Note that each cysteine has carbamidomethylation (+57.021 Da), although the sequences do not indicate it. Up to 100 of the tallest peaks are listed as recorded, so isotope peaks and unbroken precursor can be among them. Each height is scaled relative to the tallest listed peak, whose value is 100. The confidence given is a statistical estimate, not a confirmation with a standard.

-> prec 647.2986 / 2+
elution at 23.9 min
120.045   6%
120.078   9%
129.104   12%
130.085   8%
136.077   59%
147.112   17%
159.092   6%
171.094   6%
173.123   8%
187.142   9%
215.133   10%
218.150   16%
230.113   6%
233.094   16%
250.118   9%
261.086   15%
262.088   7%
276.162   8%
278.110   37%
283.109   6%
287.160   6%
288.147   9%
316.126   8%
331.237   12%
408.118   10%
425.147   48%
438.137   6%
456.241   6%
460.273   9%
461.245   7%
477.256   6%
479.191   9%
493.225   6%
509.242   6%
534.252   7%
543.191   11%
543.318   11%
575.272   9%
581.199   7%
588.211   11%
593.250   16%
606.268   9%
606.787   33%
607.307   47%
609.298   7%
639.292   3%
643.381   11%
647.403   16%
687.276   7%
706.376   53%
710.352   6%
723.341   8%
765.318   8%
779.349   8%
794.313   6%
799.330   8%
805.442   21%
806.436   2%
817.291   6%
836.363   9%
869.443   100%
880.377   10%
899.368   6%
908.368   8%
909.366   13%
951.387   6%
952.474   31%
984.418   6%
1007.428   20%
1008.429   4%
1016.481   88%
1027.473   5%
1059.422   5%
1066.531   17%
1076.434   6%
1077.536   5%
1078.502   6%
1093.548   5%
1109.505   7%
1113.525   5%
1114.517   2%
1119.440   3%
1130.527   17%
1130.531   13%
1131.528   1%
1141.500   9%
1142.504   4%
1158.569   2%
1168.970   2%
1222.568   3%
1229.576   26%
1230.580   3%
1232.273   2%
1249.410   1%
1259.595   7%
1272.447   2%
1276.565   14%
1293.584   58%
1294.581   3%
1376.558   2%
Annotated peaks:
869.443 → y7
1016.481 → y8
136.077 → Y immonium
1293.584 → parent
706.376 → y6
425.147 → b3
607.307 → y5
278.110 → b2
952.474 → y8-CH4SO
805.442 → y7-CH4SO
147.112 → y1
1130.527 → y9
218.150 → y2
261.086 → b2-NH3
331.237 → y3
588.211 → b4
408.118 → b3-NH3
250.118 → a2
460.273 → y4
130.085 → y1-NH3
687.276 → b5
1076.434 → b8
817.291 → b6-NH3
1059.422 → b8-NH3
1294.581 → parent isotope
1131.528 → y9 isotope
Proposed sequence: YNM(ox)YVM(ox)EIAK
Conf.: firm, 99%
PTMs: oxidation on M3 and oxidation on M6
Bonds covered: 9 of 9
Source protein: mannosyl-glycoprotein endo-beta-N-acetylglucosaminidase (E5676_scaffold529G00270, A0A5A7SX49)
Position in protein: 611-620
Species: Cucumis melo
Precursor neutral mass: 1292.583 Da

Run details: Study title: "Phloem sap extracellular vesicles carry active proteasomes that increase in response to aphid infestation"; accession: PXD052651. Sample species: Cucumis melo var. momordica. Protein cleavage by trypsin. Spectrometer: TripleTOF 5600.